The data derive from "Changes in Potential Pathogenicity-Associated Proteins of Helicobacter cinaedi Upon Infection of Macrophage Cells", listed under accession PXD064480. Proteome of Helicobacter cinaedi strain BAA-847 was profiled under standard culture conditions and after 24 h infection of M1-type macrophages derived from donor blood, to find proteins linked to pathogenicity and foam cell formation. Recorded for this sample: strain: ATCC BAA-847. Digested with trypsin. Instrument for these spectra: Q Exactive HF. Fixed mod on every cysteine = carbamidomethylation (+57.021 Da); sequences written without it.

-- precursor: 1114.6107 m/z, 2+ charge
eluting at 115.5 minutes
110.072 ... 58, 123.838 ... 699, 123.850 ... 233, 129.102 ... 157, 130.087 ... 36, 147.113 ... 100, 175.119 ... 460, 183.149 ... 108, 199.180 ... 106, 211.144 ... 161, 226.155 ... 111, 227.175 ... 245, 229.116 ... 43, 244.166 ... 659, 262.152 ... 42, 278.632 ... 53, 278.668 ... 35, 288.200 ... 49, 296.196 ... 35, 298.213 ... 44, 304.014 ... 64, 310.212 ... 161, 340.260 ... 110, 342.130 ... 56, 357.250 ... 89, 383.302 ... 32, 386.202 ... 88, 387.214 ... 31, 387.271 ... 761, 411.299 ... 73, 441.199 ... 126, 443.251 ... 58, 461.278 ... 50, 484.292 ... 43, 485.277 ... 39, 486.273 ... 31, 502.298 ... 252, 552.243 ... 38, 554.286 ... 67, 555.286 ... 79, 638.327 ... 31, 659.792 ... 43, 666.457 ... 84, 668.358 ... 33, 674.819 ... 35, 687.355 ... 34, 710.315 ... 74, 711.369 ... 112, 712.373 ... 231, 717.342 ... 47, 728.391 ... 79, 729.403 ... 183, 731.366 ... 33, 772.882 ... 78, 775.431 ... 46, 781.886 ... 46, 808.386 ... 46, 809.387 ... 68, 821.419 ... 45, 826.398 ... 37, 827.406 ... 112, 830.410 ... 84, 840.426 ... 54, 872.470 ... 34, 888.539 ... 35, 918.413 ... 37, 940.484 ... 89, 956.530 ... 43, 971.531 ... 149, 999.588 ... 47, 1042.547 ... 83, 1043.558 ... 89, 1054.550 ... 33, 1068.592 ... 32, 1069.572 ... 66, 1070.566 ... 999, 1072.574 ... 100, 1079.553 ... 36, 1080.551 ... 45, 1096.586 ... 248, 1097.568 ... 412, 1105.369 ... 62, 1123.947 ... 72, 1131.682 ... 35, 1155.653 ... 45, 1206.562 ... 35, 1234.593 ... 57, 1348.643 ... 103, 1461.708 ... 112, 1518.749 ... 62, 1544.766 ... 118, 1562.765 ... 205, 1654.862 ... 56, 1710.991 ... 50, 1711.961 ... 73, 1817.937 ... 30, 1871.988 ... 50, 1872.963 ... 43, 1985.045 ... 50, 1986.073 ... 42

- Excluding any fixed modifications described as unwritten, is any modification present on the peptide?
  No reportable modification.

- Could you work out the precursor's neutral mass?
  2227.207 Da = 2 × (m/z − 1.00728).

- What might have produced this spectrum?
  LLIAYSCFEHNLTPIVIPK
Match confidence: 0.99

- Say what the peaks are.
  y2 at 244.17 | b2 at 227.18 | b13 at 1562.77 | PIV internal at 310.21 | y1-H2O at 129.10 | b13-H2O at 1544.77 | b12 at 1461.71 | y2-H2O at 226.16 | b3 at 340.26 | a2 at 199.18 | b11 at 1348.64 | y1 at 147.11 | y3 at 357.25 | y6 at 666.46 | b14 2+ at 830.41 | b13-H2O 2+ at 772.88 | b4 at 411.30 | imm(H) at 110.07 | b10 at 1234.59 | y14 at 1654.86 | b16 at 1871.99 | b17 at 1985.05 | LIAY internal at 461.28 | b13 2+ at 781.89 | b7 at 821.42 | LIA internal at 298.21 | y1-NH3 at 130.09 | b11 2+ at 674.82 | y10 at 1131.68 | b12 2+ at 731.37 | a4 at 383.30 | y15 at 1817.94

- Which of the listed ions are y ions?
  y1, y2, y3, y6, y10, y14 and y15.

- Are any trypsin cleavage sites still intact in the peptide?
  There are none.